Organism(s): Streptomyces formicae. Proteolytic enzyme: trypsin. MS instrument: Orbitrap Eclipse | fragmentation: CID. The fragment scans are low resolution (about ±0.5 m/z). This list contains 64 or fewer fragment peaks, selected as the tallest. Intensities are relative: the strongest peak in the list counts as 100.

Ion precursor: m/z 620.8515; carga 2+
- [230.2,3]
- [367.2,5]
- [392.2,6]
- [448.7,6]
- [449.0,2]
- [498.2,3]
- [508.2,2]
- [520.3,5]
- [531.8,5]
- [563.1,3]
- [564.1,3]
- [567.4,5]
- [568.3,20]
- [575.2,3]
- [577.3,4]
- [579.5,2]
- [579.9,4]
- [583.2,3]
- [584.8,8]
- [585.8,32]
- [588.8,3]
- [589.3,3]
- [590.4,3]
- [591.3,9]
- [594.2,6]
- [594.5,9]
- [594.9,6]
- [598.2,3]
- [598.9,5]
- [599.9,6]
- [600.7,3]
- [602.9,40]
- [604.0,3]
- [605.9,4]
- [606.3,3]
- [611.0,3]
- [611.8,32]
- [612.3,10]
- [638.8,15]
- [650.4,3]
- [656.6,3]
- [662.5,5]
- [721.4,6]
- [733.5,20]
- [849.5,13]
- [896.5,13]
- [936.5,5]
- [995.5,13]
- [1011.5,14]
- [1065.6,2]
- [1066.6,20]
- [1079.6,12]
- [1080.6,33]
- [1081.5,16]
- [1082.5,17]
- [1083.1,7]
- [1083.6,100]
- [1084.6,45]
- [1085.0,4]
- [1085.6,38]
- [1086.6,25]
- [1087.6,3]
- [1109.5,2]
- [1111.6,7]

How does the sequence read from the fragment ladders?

Charge 2+ and m/z 620.8515 put the neutral mass of the precursor at 1239.688 Da.

y series, read from the C-terminus, beginning at water plus a proton (19.018):
y 508.2: +489.2 = a gap (could be G + K(+304.21), in either order)
y 579.5: +71.3 = A
y 650.4: +70.9 = A
y 721.4: +71.0 = A
y 849.5: +128.1 = Q
What remains between the final y ion and the whole peptide (MH+)? 391.2 = S with the terminal +304.21

We read the b series from the N-terminus, starting from a proton (1.007):
b1 392.2: +391.2 = S with the terminal +304.21
b2 520.3: +128.1 = Q
b3 591.3: +71.0 = A
b4 662.5: +71.2 = A
b5 733.5: +71.0 = A
b6 896.5: +163.0 = Y
b7 995.5: +99.0 = V
b8 1066.6: +71.1 = A
Step from the last b ion to MH+ less water: 156.1 = R

Peptide match (tmtpro)-SQAAAYVAR; calc. mass 1239.690 Da.

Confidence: 99%
Fragment matches:
- 392.2: b1
- 508.2: y4
- 520.3: b2
- 579.5: y5
- 591.3: b3
- 611.8: precursor-H2O 2+
- 650.4: y6
- 662.5: b4
- 721.4: y7
- 733.5: b5
- 849.5: y8
- 896.5: b6
- 995.5: b7
- 1066.6: b8